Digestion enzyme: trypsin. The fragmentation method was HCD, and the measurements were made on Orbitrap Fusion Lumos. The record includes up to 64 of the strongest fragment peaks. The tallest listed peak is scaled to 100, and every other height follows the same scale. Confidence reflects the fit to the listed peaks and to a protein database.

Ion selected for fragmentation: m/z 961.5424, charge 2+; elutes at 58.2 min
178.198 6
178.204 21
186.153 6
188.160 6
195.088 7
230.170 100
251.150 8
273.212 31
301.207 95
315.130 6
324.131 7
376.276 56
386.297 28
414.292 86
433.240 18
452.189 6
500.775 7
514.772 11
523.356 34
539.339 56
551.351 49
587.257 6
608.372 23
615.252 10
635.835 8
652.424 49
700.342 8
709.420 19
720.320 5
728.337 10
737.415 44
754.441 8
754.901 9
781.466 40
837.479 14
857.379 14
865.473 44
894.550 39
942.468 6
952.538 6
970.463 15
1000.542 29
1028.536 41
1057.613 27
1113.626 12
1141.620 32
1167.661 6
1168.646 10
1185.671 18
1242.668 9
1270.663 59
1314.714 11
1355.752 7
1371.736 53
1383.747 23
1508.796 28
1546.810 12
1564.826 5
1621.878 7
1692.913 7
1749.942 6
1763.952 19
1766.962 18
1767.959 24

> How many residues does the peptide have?
It has 12 residues.

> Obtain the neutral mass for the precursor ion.
Take the m/z, subtract 1.00728, multiply what remains by 2, and you get 1921.070 Da.

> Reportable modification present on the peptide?
Yes. Mods: a TMT 6/10/11-plex tag on the N-terminus and a TMT 6/10/11-plex tag on K12.

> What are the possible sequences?
(+229.16)-ALHGEQYLELYK(+229.16) - 99%

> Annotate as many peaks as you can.
195.088 -> int HG, 230.170 -> intact tag, 251.150 -> int LH, 273.212 -> a1, 301.207 -> b1, 315.130 -> int GEQ, 324.131 -> int HGE, 376.276 -> y1, 386.297 -> a2, 414.292 -> b2, 433.240 -> b6^2, 452.189 -> int HGEQ, 514.772 -> b7^2, 523.356 -> a3, 539.339 -> y2, 551.351 -> b3, 608.372 -> b4, 635.835 -> b9^2, 652.424 -> y3, 709.420 -> a5, 737.415 -> b5, 754.901 -> y10^2, 781.466 -> y4, 837.479 -> a6, 865.473 -> b6, 894.550 -> y5, 952.538 -> precursor-18^2, 1000.542 -> a7, 1028.536 -> b7, 1057.613 -> y6, 1113.626 -> a8, 1141.620 -> b8, 1167.661 -> y7-18, 1168.646 -> y7-17, 1185.671 -> y7, 1242.668 -> a9, 1270.663 -> b9, 1314.714 -> y8, 1355.752 -> a10, 1371.736 -> y9, 1383.747 -> b10, 1508.796 -> y10, 1546.810 -> b11, 1621.878 -> y11

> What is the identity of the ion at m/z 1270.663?
For m/z 1270.663, the assignment is b9: the first 9 residues (ALHGEQYLE), charge 1+.

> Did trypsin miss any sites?
Count: 0.

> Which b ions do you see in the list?
b1, b2, b3, b4, b5, b6, b7, b8, b9, b10 and b11.